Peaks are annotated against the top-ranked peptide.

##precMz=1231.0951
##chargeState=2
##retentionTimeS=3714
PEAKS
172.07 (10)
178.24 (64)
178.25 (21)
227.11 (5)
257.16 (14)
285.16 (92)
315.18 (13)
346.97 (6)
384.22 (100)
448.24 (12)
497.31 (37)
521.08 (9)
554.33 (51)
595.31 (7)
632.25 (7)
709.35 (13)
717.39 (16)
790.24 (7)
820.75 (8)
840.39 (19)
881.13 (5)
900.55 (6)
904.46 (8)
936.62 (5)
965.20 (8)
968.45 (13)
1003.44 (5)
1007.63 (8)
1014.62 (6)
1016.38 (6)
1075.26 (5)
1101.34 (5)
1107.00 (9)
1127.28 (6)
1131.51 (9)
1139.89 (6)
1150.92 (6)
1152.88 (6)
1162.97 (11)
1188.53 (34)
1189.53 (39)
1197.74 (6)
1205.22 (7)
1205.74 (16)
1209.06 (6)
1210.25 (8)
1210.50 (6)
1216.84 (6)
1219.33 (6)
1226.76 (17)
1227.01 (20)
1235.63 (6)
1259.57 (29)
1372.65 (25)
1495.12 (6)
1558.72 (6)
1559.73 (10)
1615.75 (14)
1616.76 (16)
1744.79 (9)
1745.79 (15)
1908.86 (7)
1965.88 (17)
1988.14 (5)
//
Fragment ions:
384.22	b4
285.16	b3
554.33	b6
1189.53	y10 isotope
497.31	b5
1188.53	y10
1259.57	y11
1372.65	y12
840.39	y7
1616.76	y14 isotope
717.39	b7
1745.79	y15 isotope
257.16	a3
1615.75	y14
968.45	y8
709.35	y6
448.24	y4
172.07	b2
1559.73	y13 isotope
1744.79	y15
1131.51	y9
595.31	y5
1558.72	y13
ID: [Carbamyl]-GALVLGYEGWLAGYQMNFETAK [very likely]
Modifications: carbamylation on the N-terminus
Chemical formula: C113H165N27O33S
Calculated mass: 2460.1784 Da
Mass error: -1.1 ppm
Intensity explained: 60%
Cleavages seen: 17 of 21
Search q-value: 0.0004
Protein match: Non-selective voltage-gated ion channel VDAC1 (VDAC1, P21796)
Organism: Homo sapiens
Stretches of unproven order: G1-A2, E19-K22

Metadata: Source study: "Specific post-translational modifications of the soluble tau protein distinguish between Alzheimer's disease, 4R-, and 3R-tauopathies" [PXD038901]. Species: Homo sapiens. Sarkosyl fractionation of cortex; soluble tau immunoprecipitated (HJ8.7), insoluble pellet urea-solubilised; trypsin digestion; nanoLC C18, Orbitrap Fusion Lumos, DDA HCD for PTMs and SureQuant PRM with AQUA peptides for isoforms. Experimental condition: material: post mortem brain cortex. Protease: trypsin. Mass spectrometer Orbitrap Fusion Lumos, fragmentation HCD.